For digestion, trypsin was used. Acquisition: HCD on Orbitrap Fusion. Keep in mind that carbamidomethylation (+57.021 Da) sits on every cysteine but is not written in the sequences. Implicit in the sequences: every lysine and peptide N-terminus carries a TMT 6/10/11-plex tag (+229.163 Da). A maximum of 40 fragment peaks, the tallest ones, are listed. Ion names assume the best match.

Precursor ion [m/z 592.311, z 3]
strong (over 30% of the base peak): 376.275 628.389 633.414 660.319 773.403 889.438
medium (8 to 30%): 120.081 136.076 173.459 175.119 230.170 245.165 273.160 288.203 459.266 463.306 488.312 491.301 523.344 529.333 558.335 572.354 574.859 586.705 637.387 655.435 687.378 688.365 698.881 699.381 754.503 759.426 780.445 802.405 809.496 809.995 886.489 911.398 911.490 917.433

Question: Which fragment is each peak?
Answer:
  175.119 y1
  459.266 y4
  558.335 y5
  687.378 y6
  802.405 y7
  889.438 y8
  660.319 b3
  773.403 b4
  886.489 b5
  230.170 intact tag

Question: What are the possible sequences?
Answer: WEDILSDEVNVAR (0.99)

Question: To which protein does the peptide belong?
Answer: Cartilage acidic protein 1 (CRTAC1, Q9NQ79), residues 157 to 169.

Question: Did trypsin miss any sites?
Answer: No site was missed.

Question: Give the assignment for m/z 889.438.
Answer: m/z 889.438 is labelled y8, which refers to the last 8 residues (SDEVNVAR), charge 1+.

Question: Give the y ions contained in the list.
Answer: y1, y4, y5, y6, y7 and y8.